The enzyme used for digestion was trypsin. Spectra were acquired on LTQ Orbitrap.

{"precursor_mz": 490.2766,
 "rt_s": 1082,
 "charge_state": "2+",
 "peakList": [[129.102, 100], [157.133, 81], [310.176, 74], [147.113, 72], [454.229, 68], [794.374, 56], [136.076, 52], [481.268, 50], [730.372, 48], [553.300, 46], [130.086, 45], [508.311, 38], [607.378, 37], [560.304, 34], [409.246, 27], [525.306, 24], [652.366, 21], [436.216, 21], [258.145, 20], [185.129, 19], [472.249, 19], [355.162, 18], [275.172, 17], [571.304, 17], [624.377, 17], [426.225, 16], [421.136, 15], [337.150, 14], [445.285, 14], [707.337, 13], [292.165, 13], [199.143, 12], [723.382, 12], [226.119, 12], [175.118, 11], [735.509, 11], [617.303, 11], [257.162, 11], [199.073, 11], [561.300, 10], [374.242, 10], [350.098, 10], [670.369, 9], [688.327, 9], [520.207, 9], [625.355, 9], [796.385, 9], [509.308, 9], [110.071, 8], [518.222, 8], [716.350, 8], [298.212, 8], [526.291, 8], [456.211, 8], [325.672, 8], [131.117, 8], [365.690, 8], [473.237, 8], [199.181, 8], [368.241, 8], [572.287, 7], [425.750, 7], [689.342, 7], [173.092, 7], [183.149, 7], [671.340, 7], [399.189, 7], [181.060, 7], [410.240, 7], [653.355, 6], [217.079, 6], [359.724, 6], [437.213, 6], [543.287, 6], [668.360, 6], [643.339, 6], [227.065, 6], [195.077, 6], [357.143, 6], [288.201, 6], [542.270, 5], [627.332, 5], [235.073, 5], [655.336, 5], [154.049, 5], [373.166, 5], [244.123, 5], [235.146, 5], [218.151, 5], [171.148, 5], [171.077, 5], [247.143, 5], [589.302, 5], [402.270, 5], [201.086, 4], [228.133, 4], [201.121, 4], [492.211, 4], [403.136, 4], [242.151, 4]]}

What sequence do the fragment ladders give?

Precursor record: m/z 490.2766 | charge 2+ | neutral mass 978.539 Da.

For the y series, read from the C-terminus and start from water plus a proton (19.018):
y1 147.113: +128.095 = K
y2 310.176: +163.063 = Y
y3 409.246: +99.070 = V
y4 508.311: +99.065 = V
y5 607.378: +99.067 = V
How far from the last y ion to MH+? 372.17 = a mass that would fit W + W

In the b series, reading runs from the N-terminus and begins at a proton (1.007):
b? 373.166: +372.159 = a mass that would fit W + W
b? 472.249: +99.083 = V
b? 571.304: +99.055 = V
b? 670.369: +99.065 = V
(MH+ - H2O) less the final b ion: 291.17 = maybe K + Y; order not shown

From these steps alone: {372.159}VVVYK.

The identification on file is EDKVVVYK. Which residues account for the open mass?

Gap 372.159 -> EDK (372.164)
Whole peptide: calculated 978.539 Da, measured 978.539.

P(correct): 99%
Labelled peaks: y1-H2O (129.10), y1-NH3 (130.09), immonium Y (136.08), y1 (147.11), a2 (217.08), b2-H2O (227.07), y2-H2O (292.17), int(VVV) (298.21), y2 (310.18), b3-H2O (355.16), y6-NH3^2 (359.72), y6^2 (368.24), b3 (373.17), y3 (409.25), y7^2 (425.75), b4-H2O (454.23), b4 (472.25), p-H2O^2 (481.27), y4 (508.31), b5-H2O (553.30), b5 (571.30), y5 (607.38), b6-H2O (652.37), b6-NH3 (653.36), b6 (670.37)